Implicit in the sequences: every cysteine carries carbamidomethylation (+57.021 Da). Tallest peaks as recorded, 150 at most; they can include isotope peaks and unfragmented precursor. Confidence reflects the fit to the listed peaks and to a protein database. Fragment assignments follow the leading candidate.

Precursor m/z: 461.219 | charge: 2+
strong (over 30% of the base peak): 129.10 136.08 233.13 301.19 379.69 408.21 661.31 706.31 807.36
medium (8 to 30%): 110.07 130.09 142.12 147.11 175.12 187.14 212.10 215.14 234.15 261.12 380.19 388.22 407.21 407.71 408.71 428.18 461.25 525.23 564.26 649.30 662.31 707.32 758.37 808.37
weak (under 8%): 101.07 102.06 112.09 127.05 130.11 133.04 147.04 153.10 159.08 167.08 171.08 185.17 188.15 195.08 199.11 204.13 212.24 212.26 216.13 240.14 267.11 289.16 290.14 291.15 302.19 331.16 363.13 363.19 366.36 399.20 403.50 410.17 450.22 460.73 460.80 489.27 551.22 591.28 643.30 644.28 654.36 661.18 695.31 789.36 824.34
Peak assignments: {"102.06": "immonium E", "129.10": "y1-18", "130.09": "y1-17", "130.11": "y1-18 isotope", "136.08": "immonium Y", "147.11": "y1", "212.10": "internal-PN", "216.13": "y2-18", "233.13": "a2", "234.15": "y2", "261.12": "b2", "331.16": "y6^2+", "363.19": "y3", "379.69": "y7^2+", "380.19": "y7^2+ isotope", "428.18": "internal-PNSE", "450.22": "y4", "525.23": "internal-PPNSE", "564.26": "y5", "643.30": "y6-18", "644.28": "y6-17", "661.31": "y6", "758.37": "y7"}
Peptide: YPPNSESK
Probability correct: 0.99
Competing matches: -
Elemental formula: C40H60N10O15 | Calculated monoisotopic mass: 920.4240 Da | Share of listed intensity explained: 44% | Bonds covered: 7 of 7 | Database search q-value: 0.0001 | Neutral mass: 920.423 Da | Order not fixed by the main ion series: none

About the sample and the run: The sample comes from Mus musculus. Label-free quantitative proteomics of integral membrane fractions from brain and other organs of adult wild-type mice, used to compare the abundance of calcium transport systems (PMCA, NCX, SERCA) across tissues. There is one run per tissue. Conditions of this sample: genotype: wild type; material: lung; extract: integral membrane fraction (carbonate-extracted); time: adult. The proteins underwent trypsin digestion.